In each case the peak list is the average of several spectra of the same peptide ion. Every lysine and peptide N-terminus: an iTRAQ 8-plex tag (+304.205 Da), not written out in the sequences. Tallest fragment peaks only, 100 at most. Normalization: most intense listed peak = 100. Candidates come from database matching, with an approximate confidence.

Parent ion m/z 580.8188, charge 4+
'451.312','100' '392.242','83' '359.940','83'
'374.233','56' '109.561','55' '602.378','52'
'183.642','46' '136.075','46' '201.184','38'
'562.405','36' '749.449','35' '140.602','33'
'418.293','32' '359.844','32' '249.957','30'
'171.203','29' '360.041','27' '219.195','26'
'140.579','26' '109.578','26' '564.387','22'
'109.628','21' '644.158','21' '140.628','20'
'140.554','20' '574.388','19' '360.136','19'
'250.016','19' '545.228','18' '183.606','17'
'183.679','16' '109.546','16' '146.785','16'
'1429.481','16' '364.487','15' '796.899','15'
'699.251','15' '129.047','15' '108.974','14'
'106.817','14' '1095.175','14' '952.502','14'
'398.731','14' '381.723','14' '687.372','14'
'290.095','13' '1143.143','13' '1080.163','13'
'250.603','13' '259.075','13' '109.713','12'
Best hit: SPIFLGSYDDVEEIK
P(correct): 0.90
Modified residues: only the fixed ones
Elemental formula: C92[13C]14H166N22[15N]2O33
Explained intensity: 26%
Cleavages seen: 5 of 14
Species: Arabidopsis thaliana
Order not shown by the fragments: P2-I3, L5-E13
Peaks accounted for:
* 451.31 = y1+
* 392.24 = b1+
* 602.38 = b3+
* 136.08 = immonium Y
* 749.45 = b4+
* 564.39 = y2+
* 574.39 = a3+

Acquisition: Organism of origin: Arabidopsis thaliana. Note that fragmentation was by HCD.